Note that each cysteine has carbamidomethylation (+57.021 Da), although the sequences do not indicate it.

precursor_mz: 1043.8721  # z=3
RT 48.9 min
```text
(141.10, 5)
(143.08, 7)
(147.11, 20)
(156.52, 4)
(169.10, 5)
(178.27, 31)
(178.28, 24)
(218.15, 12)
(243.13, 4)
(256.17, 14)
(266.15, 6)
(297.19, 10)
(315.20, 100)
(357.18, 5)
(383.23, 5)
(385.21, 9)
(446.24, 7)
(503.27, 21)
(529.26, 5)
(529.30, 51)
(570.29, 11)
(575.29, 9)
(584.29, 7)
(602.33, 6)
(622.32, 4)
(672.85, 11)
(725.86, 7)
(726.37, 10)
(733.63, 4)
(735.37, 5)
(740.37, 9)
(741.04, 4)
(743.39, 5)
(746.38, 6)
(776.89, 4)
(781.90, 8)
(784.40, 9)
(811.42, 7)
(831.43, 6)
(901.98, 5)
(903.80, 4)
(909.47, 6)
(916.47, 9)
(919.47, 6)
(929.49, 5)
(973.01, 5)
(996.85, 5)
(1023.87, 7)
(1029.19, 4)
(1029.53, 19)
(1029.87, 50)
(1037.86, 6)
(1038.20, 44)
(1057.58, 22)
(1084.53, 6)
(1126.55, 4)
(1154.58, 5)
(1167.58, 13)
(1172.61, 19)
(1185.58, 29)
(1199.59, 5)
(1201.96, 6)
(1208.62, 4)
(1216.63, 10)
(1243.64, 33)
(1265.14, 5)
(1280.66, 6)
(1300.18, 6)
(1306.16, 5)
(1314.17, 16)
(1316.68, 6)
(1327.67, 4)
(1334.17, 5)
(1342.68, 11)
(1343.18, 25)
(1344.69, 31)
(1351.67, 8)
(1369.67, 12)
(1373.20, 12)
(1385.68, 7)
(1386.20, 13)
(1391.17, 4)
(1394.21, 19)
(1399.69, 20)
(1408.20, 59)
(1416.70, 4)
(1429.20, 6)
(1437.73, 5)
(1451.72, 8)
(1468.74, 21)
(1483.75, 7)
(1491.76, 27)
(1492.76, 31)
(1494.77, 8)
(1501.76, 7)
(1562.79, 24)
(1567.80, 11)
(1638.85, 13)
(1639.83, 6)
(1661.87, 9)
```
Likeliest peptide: [Carbamyl]-VLENAEGARTTPSVVAFTADGERLVGMPAK - 0.45; or another sequence or form - 0.55
Fragment ions: 141.10 = internal PA-CO, 143.08 = b(1)+, 147.11 = y(1)+, 169.10 = internal PA, 218.15 = y(2)+, 243.13 = internal LE, 256.17 = b(2)+, 297.19 = y(3)-H2O+, 315.20 = y(3)+, 357.18 = internal LEN, 383.23 = internal PSVV, 385.21 = b(3)+, 446.24 = y(4)+, 503.27 = y(5)+, 529.30 = y(10)++, 570.29 = b(5)+, 584.29 = b(11)-H2O++, 602.33 = y(6)+, 622.32 = y(12)++, 672.85 = y(13)++, 725.86 = b(14)-H2O++, 726.37 = b(14)-H2O++ M+1, 746.38 = y(14)++, 781.90 = y(15)++, 784.40 = b(15)++, 831.43 = y(16)++, 973.01 = y(19)++, 1037.86 = precursor-H2O+++, 1038.20 = precursor-NH3+++, 1057.58 = y(10)+, 1084.53 = b(10)+, 1167.58 = b(11)-H2O+, 1172.61 = y(11)+, 1185.58 = b(11)+, 1199.59 = b(23)-NH3++, 1243.64 = y(12)+, 1280.66 = y(25)++, 1314.17 = b(25)++, 1327.67 = y(13)-NH3+, 1334.17 = b(26)-NH3++, 1342.68 = b(26)++, 1343.18 = b(26)++ M+1, 1344.69 = y(13)+, 1369.67 = b(13)+, 1373.20 = y(27)++, 1399.69 = b(27)-NH3++, 1408.20 = b(27)++, 1429.20 = y(28)-NH3++, 1437.73 = y(28)++, 1451.72 = b(14)-NH3+, 1468.74 = b(14)+, 1491.76 = y(14)+, 1492.76 = y(14)+ M+1, 1562.79 = y(15)+, 1567.80 = b(15)+, 1638.85 = b(16)+, 1661.87 = y(16)+

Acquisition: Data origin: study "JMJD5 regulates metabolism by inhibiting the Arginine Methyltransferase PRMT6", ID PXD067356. Species in the dataset: Homo sapiens and Mus musculus. Sample conditions: genotype: JMJD5 wild type. The digest was prepared with trypsin. Instrument used: Orbitrap Fusion Lumos. Fragmentation used: HCD.